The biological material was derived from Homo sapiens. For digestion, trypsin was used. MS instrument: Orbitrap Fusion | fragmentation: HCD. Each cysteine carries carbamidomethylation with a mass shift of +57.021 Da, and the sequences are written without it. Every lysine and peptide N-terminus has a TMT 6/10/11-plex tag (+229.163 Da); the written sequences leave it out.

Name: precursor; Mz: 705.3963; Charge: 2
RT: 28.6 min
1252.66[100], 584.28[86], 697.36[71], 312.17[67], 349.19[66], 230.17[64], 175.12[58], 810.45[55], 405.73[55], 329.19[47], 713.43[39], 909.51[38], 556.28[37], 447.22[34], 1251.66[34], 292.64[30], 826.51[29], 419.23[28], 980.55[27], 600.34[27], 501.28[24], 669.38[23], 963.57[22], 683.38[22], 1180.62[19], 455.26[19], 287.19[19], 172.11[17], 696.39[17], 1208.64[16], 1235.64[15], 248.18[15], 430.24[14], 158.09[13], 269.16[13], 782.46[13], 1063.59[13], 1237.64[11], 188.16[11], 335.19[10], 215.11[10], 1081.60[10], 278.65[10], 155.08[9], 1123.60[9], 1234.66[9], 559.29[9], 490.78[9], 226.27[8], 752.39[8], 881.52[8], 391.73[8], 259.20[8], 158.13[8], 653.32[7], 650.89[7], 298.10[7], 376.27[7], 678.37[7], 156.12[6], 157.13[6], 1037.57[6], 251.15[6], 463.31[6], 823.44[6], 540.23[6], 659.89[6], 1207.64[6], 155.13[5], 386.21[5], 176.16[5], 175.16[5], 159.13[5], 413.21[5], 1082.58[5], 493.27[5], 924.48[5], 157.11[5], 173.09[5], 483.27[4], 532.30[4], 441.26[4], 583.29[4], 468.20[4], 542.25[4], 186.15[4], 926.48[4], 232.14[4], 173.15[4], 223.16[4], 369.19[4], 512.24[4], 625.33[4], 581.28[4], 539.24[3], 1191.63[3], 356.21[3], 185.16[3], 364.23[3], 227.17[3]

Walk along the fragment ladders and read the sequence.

The precursor's neutral mass is 1408.778 Da, given m/z 705.3963 and charge 2+.

y ladder, starting at 19.018 for water plus a proton, read from the C-terminus:
y1 175.12: +156.10 = R
y2 232.14: +57.02 = G
y3 329.19: +97.05 = P
y4 430.24: +101.05 = T
y5 501.28: +71.04 = A
y6 600.34: +99.06 = V
y7 713.43: +113.09 = L/I
y8 826.51: +113.08 = L/I
y9 963.57: +137.06 = H
y10 1123.60: +160.03 = C(+57.02)
MH+ minus the last y ion: 286.19 = G with the terminal +229.16

b ladder from the N-terminus, baseline proton = 1.007:
b1 287.19: +286.18 = G with the terminal +229.16
b2 447.22: +160.03 = C(+57.02)
b3 584.28: +137.06 = H
b4 697.36: +113.08 = L/I
b5 810.45: +113.09 = L/I
b6 909.51: +99.06 = V
b7 980.55: +71.04 = A
b8 1081.60: +101.05 = T
Remainder from the last b ion to MH+ minus water: 310.17 = a stretch of undetermined residues

So the match is GCHLLVATPGR, and its mass works out to 1408.781 Da. Caveat: nothing in these steps tells L from I.

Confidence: firm, 99%
Peak identities:
155.08,int. PG
157.11,y1-H2O
158.09,y1-NH3
173.09,int. AT
175.12,y1
215.11,y2-NH3
223.16,int. HL-CO
227.17,int. LL
230.17,tag ion
232.14,y2
251.15,int. HL
259.20,a1
287.19,b1
298.10,int. CH
312.17,y3-NH3
329.19,y3
364.23,int. HLL
405.73,b5++
413.21,y4-NH3
419.23,a2
430.24,y4
447.22,b2
455.26,b6++
463.31,int. HLLV
483.27,y5-H2O
490.78,b7++
501.28,y5
532.30,b8-H2O++
556.28,a3
584.28,b3
600.34,y6
696.39,parent-H2O++
697.36,b4
713.43,y7
810.45,b5
826.51,y8
881.52,a6
909.51,b6
963.57,y9
980.55,b7
1063.59,b8-H2O
1081.60,b8
1123.60,y10